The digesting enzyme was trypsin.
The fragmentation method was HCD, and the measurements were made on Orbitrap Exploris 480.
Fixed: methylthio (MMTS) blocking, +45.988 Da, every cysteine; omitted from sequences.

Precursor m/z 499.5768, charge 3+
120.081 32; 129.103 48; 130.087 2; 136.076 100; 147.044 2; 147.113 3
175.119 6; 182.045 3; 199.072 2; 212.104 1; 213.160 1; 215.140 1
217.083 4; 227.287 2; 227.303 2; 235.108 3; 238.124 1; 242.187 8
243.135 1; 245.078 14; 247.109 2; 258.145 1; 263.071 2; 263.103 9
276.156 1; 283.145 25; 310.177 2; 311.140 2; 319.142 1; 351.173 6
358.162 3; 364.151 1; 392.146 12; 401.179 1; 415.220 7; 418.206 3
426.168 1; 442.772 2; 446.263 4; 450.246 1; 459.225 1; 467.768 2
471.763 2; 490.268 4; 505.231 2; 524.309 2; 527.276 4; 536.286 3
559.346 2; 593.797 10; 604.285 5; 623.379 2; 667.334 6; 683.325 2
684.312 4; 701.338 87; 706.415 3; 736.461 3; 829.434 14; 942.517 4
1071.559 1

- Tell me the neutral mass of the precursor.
  In daltons, 1495.709, from (m/z − 1.00728) × 3.

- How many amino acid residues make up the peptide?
  It has 11 residues.

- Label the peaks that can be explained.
  120.08: immonium F
136.08: immonium Y
175.12: y(1)+
215.14: internal-EL-CO
217.08: internal-DE-CO
235.11: internal-FD-CO
242.19: internal-LK
243.14: internal-EL
245.08: internal-DE
263.10: internal-FD
283.15: a(2)+
311.14: b(2)+
351.17: y(5)++
358.16: internal-DEL
392.15: internal-FDE
401.18: y(3)-NH3+
415.22: y(6)++
418.21: y(3)+
426.17: b(3)+
471.76: y(7)++
505.23: internal-FDEL
527.28: y(8)-H2O++
536.29: y(8)++
593.80: y(9)++
604.29: y(4)+
667.33: y(10)++
683.33: y(5)-H2O+
684.31: y(5)-NH3+
701.34: y(5)+
829.43: y(6)+
942.52: y(7)+
1071.56: y(8)+

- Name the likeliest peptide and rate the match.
  YFDELKPWNER (very strong, 99%)

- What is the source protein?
  glutamate dehydrogenase (NADP(+)) (At1g51720, F4I9M9), residues 489 to 499 (not unique: other genes encoding it, 2).

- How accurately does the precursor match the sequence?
  Theory gives m/z 499.5771; the error is then -0.7 ppm.

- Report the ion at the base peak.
  Ion: immonium Y. m/z: 136.076. Corresponds to the immonium ion of tyrosine.